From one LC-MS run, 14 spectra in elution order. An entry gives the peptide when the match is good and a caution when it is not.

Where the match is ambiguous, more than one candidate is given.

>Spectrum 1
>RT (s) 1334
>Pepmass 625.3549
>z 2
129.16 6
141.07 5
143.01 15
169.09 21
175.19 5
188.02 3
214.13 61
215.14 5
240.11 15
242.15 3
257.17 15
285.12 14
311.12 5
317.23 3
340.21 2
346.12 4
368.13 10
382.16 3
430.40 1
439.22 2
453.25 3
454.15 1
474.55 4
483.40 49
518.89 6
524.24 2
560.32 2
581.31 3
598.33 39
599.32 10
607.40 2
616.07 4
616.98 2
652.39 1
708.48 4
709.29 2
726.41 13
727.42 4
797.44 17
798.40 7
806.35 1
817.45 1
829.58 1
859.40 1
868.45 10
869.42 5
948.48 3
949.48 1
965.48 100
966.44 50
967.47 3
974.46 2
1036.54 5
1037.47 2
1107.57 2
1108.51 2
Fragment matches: 175.19 is y1, 317.23 is y3, 598.33 is y6, 726.41 is y7, 797.44 is y8, 868.45 is y9, 965.48 is y10, 483.40 is y10 2+, 1036.54 is y11, 518.89 is y11 2+, 143.01 is b2, 214.13 is b3, 285.12 is b4, 382.16 is b5, 453.25 is b6, 524.24 is b7, 652.39 is b8, 581.31 is y6-NH3, 708.48 is y7-H2O, 948.48 is y10-NH3, 257.17 is a4, 599.32 is y6 isotope, 727.42 is y7 isotope, 798.40 is y8 isotope, 869.42 is y9 isotope, 949.48 is y10-NH3 isotope, 966.44 is y10 isotope, 1037.47 is y11 isotope
Suggested sequence: AAAAPAAQPALAAR - secure, 99%
Cleavages seen: 9 of 13
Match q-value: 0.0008

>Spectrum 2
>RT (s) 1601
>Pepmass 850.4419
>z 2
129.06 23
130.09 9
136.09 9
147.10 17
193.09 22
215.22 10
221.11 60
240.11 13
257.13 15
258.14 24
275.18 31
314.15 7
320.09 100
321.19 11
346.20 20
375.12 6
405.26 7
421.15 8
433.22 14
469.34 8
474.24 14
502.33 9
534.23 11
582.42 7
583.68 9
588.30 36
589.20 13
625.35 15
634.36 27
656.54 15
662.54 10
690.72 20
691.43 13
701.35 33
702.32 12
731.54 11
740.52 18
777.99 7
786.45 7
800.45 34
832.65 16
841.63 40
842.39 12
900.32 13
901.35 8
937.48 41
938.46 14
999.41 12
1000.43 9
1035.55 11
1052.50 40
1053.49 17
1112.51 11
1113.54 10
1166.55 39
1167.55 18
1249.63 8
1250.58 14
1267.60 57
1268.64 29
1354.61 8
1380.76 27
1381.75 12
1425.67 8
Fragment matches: 147.10 is y1, 275.18 is y2, 346.20 is y3, 474.24 is y4, 588.30 is y5, 701.35 is y6, 800.45 is y7, 937.48 is y8, 469.34 is y8 2+, 1052.50 is y9, 1166.55 is y10, 1267.60 is y11, 634.36 is y11 2+, 1380.76 is y12, 740.52 is y13 2+, 221.11 is b2, 320.09 is b3, 433.22 is b4, 534.23 is b5, 900.32 is b8, 999.41 is b9, 1112.51 is b10, 1354.61 is b12, 1425.67 is b13, 129.06 is y1-H2O, 257.13 is y2-H2O, 258.14 is y2-NH3, 1035.55 is y9-NH3, 1249.63 is y11-H2O, 1250.58 is y11-NH3, 625.35 is y11-H2O 2+, 731.54 is y13-H2O 2+, 193.09 is a2, 405.26 is a4, 841.63 is precursor-H2O 2+, 136.09 is immonium Y, 589.20 is y5 isotope, 702.32 is y6 isotope, 901.35 is b8 isotope, 938.46 is y8 isotope, 1000.43 is b9 isotope, 1053.49 is y9 isotope, 1113.54 is b10 isotope, 1167.55 is y10 isotope, 1268.64 is y11 isotope, 1381.75 is y12 isotope
Suggested sequence: GYVLTNN[+0.9840]HVINQAQK - probable, 95%
Cleavages seen: 13 of 14
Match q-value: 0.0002

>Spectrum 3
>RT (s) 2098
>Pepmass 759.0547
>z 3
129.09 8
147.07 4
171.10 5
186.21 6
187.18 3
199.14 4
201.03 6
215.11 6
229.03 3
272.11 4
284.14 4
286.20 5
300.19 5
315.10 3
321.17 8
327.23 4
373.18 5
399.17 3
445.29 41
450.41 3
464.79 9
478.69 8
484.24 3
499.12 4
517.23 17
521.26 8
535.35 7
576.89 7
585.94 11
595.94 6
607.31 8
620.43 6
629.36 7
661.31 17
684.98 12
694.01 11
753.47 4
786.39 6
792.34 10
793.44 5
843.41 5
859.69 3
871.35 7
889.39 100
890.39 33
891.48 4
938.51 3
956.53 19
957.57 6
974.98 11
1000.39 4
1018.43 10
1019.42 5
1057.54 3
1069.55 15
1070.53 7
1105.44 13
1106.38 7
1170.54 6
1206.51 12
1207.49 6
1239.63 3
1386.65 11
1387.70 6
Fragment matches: nothing assigned
Suggested sequence: not identified

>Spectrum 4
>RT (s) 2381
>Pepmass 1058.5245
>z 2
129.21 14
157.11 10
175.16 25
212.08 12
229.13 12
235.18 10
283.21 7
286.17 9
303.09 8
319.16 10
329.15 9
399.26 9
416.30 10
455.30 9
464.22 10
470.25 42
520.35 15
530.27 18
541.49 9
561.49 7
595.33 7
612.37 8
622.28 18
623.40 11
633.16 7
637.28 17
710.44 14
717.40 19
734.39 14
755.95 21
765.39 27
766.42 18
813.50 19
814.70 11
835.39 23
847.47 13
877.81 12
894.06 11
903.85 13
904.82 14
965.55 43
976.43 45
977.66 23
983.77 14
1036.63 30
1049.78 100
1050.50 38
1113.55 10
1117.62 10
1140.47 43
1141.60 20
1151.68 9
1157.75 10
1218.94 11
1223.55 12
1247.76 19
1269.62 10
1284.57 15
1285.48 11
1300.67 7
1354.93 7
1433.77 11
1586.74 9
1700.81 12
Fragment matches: 175.16 is y1, 303.09 is y3, 416.30 is y4, 530.27 is y5, 847.47 is y8, 976.43 is y9, 470.25 is b4, 612.37 is b6, 1140.47 is b10, 1269.62 is b11, 1586.74 is b14, 1700.81 is b15, 157.11 is y1-H2O, 229.13 is y2-NH3, 286.17 is y3-NH3, 399.26 is y4-NH3, 1300.67 is y12-H2O, 595.33 is b6-NH3, 129.21 is a1, 1049.78 is precursor-H2O 2+, 1050.50 is precursor-NH3 2+, 1141.60 is b10 isotope
Suggested sequence: RIAEAAWQVN[+0.9840]ESTENIGAR - probable, 95%
Cleavages seen: 8 of 18

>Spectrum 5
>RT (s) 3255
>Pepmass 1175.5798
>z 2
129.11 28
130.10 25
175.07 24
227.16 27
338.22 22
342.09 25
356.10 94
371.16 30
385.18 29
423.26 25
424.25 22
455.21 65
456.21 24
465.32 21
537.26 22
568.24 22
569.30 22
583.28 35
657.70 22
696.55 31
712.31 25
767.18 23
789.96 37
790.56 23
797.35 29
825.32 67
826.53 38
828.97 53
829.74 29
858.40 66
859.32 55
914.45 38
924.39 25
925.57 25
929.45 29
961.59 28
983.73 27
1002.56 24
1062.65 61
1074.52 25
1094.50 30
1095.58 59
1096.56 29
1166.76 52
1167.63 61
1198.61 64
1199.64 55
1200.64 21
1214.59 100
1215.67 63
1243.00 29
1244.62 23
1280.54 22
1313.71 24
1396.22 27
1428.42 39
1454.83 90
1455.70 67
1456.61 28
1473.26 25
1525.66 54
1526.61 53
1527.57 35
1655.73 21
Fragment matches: 423.26 is y3, 825.32 is y7, 924.39 is y8, 1198.61 is y10, 1313.71 is y11, 657.70 is y11 2+, 1428.42 is y12, 1525.66 is y13, 1062.65 is y18 2+, 227.16 is b2, 356.10 is b3, 455.21 is b4, 568.24 is b5, 696.55 is b6, 129.11 is y1-H2O, 338.22 is b3-H2O, 797.35 is a7, 1655.73 is a15, 1166.76 is precursor-H2O 2+, 456.21 is b4 isotope, 1199.64 is y10 isotope, 1526.61 is y13 isotope
Suggested sequence: ILEVLQEPDN[+0.9840]HHVSAEDLYK - outside chance, 25% or anything else - favoured, 75%

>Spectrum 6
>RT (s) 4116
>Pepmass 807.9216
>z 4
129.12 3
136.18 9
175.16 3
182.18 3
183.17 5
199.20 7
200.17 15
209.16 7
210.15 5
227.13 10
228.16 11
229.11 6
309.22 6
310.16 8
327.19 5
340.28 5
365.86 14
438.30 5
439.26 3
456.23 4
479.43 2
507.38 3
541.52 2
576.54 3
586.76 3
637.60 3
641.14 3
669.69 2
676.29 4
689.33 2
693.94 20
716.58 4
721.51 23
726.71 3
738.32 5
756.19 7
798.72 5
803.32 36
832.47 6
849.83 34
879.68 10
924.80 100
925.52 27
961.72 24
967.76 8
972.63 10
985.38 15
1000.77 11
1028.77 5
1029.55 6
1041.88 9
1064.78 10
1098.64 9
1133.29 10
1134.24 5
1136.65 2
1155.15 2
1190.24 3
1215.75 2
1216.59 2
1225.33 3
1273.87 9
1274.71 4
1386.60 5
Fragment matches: 175.16 is y1, 365.86 is y6 2+, 879.68 is y16 2+, 586.76 is y16 3+, 972.63 is y18 2+, 1064.78 is y20 2+, 1133.29 is y21 2+, 1225.33 is y23 2+, 1273.87 is y24 2+, 849.83 is y24 3+, 924.80 is y27 3+, 967.76 is y28 3+, 1000.77 is y29 3+, 228.16 is b2, 327.19 is b3, 456.23 is b4, 961.72 is y28-H2O 3+, 309.22 is b3-H2O, 310.16 is b3-NH3, 438.30 is b4-H2O, 832.47 is b9-NH3, 200.17 is a2
Suggested sequence: QVVEPGAPALHAIADHFGANMIAADGTLQRR at M+2 - probable, 85% or anything else - outside chance, 15%
Cleavages seen: 11 of 30
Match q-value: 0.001

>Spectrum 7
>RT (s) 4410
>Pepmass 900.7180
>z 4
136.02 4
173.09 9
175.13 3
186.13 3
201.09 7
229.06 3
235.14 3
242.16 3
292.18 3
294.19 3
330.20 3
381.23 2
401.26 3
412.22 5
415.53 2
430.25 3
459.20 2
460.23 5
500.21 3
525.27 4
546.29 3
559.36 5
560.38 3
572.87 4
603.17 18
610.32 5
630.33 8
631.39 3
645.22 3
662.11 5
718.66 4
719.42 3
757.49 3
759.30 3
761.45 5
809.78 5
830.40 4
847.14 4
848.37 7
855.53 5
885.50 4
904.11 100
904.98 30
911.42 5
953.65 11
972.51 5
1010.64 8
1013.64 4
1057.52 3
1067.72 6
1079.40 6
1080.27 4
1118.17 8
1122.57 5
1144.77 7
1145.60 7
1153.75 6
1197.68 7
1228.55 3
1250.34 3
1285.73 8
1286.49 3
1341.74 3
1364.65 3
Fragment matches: 175.13 is y1, 972.51 is y9, 1197.68 is y11, 904.11 is y18 2+, 603.17 is y18 3+, 953.65 is y19 2+, 1010.64 is y20 2+, 1067.72 is y21 2+, 1118.17 is y22 2+, 1153.75 is y23 2+, 201.09 is b2, 630.33 is b7, 1364.65 is b15, 1250.34 is b27 2+, 525.27 is b6-H2O, 173.09 is a2, 631.39 is b7 isotope
Suggested sequence: TVGTALSSSGMTSIATNNVPPVSSAAPKPTSWAAIAR at M+1 - probable, 85% or anything else - outside chance, 15%
Cleavages seen: 12 of 36
Protein: YTH domain-containing family protein 3 (Ythdf3, Q8BYK6)

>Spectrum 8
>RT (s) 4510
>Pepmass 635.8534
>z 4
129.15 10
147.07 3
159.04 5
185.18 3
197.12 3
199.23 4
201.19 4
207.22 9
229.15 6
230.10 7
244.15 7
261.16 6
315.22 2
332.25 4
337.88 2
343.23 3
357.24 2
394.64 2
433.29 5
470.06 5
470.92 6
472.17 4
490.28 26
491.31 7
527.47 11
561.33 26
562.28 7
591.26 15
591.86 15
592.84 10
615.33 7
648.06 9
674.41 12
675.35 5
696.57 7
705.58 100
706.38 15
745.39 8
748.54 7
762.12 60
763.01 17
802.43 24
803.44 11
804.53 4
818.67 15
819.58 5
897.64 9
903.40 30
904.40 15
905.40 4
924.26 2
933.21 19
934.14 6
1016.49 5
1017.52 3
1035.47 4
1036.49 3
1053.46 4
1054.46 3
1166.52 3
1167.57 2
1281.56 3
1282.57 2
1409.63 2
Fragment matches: 147.07 is y1, 261.16 is y2, 332.25 is y3, 433.29 is y4, 490.28 is y5, 561.33 is y6, 674.41 is y7, 337.88 is y7 2+, 745.39 is y8, 802.43 is y9, 903.40 is y10, 527.47 is b10 2+, 591.26 is b11 2+, 648.06 is b12 2+, 1409.63 is b13, 705.58 is b13 2+, 762.12 is b14 2+, 818.67 is b15 2+, 897.64 is b17 2+, 933.21 is b18 2+, 129.15 is y1-H2O, 315.22 is y3-NH3, 491.31 is y5 isotope, 562.28 is y6 isotope, 675.35 is y7 isotope, 803.44 is y9 isotope, 904.40 is y10 isotope
Suggested sequence: KN[+0.9840]GLRVTPADQIDIITGALAGTANK at M+2 - probable, 90%
Cleavages seen: 15 of 24

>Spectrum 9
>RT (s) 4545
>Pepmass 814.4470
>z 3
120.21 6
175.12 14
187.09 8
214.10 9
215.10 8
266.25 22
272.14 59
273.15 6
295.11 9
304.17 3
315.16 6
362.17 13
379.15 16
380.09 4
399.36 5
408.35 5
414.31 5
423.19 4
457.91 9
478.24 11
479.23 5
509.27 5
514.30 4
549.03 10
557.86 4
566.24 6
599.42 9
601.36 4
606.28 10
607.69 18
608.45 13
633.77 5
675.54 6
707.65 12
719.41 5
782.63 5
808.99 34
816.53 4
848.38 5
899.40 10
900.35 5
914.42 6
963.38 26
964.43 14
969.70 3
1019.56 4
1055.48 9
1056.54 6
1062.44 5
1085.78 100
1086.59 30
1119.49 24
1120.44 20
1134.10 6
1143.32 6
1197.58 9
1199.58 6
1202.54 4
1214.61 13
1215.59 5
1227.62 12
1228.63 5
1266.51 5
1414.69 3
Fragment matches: 175.12 is y1, 266.25 is y4 2+, 1214.61 is y10, 607.69 is y10 2+, 1414.69 is y12, 707.65 is y12 2+, 1085.78 is y20 2+, 1143.32 is y21 2+, 272.14 is b2, 408.35 is b8 2+, 914.42 is b9, 457.91 is b9 2+, 557.86 is b11 2+, 1227.62 is b12, 1197.58 is y10-NH3, 549.03 is b11-H2O 2+, 120.21 is immonium F, 1215.59 is y10 isotope, 1228.63 is b12 isotope
Suggested sequence: RN[+0.9840]SGLASQVISLPPFQVDLSRR - favoured, 65% or RN[+0.9840]SGLASQVISIPPFQVDLSRR - outside chance, 15% or RNSGLASQ[+0.9840]VISLPPFQVDLSRR - outside chance, 10%

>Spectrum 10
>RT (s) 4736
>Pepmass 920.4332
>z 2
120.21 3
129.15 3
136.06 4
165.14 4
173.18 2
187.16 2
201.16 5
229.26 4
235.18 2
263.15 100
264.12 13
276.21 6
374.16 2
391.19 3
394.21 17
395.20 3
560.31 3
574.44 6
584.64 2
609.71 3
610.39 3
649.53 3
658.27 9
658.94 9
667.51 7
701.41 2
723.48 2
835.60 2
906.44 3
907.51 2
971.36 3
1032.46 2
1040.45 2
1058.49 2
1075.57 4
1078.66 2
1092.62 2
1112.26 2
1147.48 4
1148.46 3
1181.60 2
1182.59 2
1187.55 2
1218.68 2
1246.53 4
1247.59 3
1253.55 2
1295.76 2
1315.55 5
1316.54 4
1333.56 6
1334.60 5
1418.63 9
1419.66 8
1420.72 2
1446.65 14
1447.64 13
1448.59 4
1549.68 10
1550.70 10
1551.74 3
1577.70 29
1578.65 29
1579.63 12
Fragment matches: 263.15 is y2, 394.21 is y3, 1092.62 is y9, 276.21 is b2, 391.19 is b3, 1032.46 is b8, 1147.48 is b9, 1246.53 is b10, 1333.56 is b11, 1446.65 is b12, 1577.70 is b13, 1075.57 is y9-NH3, 374.16 is b3-NH3, 1315.55 is b11-H2O, 658.27 is b11-H2O 2+, 1418.63 is a12, 1549.68 is a13, 395.20 is y3 isotope, 1148.46 is b9 isotope, 1247.59 is b10 isotope, 1334.60 is b11 isotope, 1447.64 is b12 isotope, 1578.65 is b13 isotope
Suggested sequence: FQDEEVQRDVSIMPF - secure, 99%
Cleavages seen: 9 of 14
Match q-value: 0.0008

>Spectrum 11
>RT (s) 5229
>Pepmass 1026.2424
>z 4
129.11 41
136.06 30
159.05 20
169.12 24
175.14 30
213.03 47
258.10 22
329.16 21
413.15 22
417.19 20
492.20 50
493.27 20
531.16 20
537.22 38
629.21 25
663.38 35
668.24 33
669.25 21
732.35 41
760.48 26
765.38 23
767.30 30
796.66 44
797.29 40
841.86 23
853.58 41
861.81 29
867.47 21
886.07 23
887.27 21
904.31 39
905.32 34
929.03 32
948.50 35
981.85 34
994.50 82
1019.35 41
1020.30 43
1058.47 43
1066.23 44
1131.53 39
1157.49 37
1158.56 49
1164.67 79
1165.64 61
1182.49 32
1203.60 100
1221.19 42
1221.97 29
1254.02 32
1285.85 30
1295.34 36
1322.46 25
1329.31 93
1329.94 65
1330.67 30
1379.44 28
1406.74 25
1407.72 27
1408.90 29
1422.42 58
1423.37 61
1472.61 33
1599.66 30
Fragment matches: 175.14 is y1, 537.22 is y5, 668.24 is y6, 767.30 is y7, 1164.67 is y19 2+, 1221.19 is y20 2+, 1285.85 is y21 2+, 1329.31 is y22 2+, 1422.42 is y24 2+, 948.50 is y24 3+, 258.10 is b2, 492.20 is b4, 904.31 is b8, 1058.47 is b10, 1157.49 is b11, 629.21 is b12 2+, 765.38 is b15 2+, 136.06 is immonium Y, 493.27 is b4 isotope
Suggested sequence: KEYAPAEDPGVVSVSEIYQYYKEHGYETVVMGASFR at M+3 - probable, 90%
Cleavages seen: 14 of 35
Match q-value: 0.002

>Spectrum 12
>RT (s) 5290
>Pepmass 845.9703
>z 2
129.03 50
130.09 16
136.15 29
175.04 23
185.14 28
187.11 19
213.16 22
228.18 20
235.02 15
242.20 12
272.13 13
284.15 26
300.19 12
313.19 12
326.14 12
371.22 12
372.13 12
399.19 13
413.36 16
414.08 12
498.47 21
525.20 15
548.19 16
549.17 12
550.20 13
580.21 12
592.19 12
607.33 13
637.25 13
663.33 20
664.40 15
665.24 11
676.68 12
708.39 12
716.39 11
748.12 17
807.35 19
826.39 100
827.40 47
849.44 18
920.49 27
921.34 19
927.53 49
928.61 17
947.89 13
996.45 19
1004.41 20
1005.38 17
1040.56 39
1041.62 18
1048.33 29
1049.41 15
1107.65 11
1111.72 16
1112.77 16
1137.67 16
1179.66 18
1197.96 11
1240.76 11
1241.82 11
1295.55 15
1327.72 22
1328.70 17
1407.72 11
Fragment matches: 175.04 is y1, 580.21 is y4, 637.25 is y5, 708.39 is y6, 807.35 is y7, 920.49 is y8, 1179.66 is y11, 1407.72 is y13, 213.16 is b2, 284.15 is b3, 1111.72 is b12, 185.14 is a2, 136.15 is immonium Y, 921.34 is y8 isotope
Suggested sequence: VLALDMGALVAGAK[+43.0058]YR - probable, 90%
Cleavages seen: 9 of 15
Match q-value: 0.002

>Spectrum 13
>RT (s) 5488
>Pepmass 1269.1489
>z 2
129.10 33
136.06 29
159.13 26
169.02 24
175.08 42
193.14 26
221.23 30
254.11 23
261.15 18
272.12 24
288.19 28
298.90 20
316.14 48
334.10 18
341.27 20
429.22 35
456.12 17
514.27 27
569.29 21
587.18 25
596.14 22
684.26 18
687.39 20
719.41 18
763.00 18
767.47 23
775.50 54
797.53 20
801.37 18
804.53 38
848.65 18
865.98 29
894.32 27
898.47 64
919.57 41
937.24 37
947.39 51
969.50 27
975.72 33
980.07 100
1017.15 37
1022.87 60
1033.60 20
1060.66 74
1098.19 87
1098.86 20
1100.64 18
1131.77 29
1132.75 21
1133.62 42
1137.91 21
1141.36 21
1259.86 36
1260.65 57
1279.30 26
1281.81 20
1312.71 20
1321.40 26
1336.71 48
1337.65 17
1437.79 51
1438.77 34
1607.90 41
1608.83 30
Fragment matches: 175.08 is y1, 288.19 is y2, 514.27 is y4, 775.50 is y6, 947.39 is y8, 1336.71 is y12, 1437.79 is y13, 719.41 is y13 2+, 1607.90 is y15, 804.53 is y15 2+, 919.57 is y17 2+, 1033.60 is y19 2+, 1098.19 is y20 2+, 1133.62 is y21 2+, 159.13 is b2, 272.12 is b3, 587.18 is b6, 1100.64 is b11, 254.11 is b3-H2O, 569.29 is b6-H2O, 969.50 is b10-H2O, 1259.86 is precursor-H2O 2+, 1337.65 is y12 isotope, 1438.77 is y13 isotope, 1608.83 is y15 isotope
Suggested sequence: GTIAEDLN[+0.9840]DGLTGGFKGDNFLLIR - probable, 90%
Cleavages seen: 14 of 23
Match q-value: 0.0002

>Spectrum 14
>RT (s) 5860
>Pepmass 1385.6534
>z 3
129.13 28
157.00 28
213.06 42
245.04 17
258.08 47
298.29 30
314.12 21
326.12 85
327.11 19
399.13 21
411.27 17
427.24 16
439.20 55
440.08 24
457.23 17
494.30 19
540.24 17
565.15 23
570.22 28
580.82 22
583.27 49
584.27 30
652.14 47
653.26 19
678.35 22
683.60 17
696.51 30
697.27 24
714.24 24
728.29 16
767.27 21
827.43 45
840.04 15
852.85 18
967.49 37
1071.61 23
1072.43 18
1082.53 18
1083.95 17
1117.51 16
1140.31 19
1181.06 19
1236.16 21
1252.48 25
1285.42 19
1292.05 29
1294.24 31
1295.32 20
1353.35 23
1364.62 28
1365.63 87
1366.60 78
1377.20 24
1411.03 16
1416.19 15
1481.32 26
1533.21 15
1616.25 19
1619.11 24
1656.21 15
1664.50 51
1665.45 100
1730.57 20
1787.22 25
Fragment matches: 652.14 is y6, 767.27 is y7, 967.49 is y9, 1365.63 is y12, 1664.50 is y30 2+, 157.00 is b2, 258.08 is b3, 583.27 is b6, 696.51 is b7, 827.43 is b8, 1787.22 is b33 2+, 678.35 is b7-H2O, 129.13 is a2 or y1-H2O, 728.29 is y19 3+ or b14 2+, 1082.53 is y10 or b11, 653.26 is y6 isotope, 1366.60 is y12 isotope
Suggested sequence: GVTPDIIMPTGNEETETGEKFEDNALPWDSIDAATYVK at M+1 - uncertain, 40% or GVTPDIIMPTGNEETETGEKFEDN[+0.9840]ALPWDSIDAATYVK - outside chance, 20% or GVTPDIIMPTGN[+0.9840]EETETGEKFEDNALPWDSIDAATYVK - outside chance, 15% or anything else - outside chance, 25%

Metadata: Proteolysis: trypsin. Recorded with HCD fragmentation (instrument: Orbitrap Fusion). The fragment scans are low resolution (about ±0.5 m/z).